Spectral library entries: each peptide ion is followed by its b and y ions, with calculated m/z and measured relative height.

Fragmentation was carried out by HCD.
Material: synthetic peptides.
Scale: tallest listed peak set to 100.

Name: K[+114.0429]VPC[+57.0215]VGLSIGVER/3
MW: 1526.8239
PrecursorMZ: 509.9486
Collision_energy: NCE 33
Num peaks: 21
175.12 25 y1
287.17 4 y5++
300.15 6 b4++
304.16 4 y2
342.21 16 b2
378.20 3 b6++
403.23 8 y3
460.25 100 y4
478.26 3 b8++
573.34 31 y5
593.82 6 y11++
599.30 19 b4
660.37 76 y6
698.37 18 b5
755.39 29 b6
773.45 11 y7
830.47 26 y8
868.47 5 b7
929.54 7 y9
955.50 6 b8
1089.57 3 y10

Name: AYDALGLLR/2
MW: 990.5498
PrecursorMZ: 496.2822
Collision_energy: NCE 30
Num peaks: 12
175.12 7 y1
235.11 18 b2
288.20 4 y2
350.13 27 b3
401.29 3 y3
421.17 8 b4
458.31 49 y4
460.76 3 y8++
571.39 31 y5
642.43 30 y6
757.46 100 y7
920.52 3 y8

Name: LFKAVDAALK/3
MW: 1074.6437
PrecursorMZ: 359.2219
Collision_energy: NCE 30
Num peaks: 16
147.11 62 y1
260.20 41 y2
261.16 4 b2
331.23 28 y3
389.25 2 b3
402.27 34 y4
408.25 28 y8++
460.29 11 b4
481.79 10 y9++
517.30 30 y5
559.36 2 b5
616.37 23 y6
674.39 3 b6
687.40 100 y7
745.42 4 b7
815.50 8 y8

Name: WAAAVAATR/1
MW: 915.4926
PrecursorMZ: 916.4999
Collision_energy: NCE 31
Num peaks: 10
175.12 100 y1
258.12 19 b2
276.17 11 y2
329.16 52 b3
347.20 12 y3
400.20 70 b4
499.27 63 b5
517.31 17 y5
570.30 51 b6
641.34 23 b7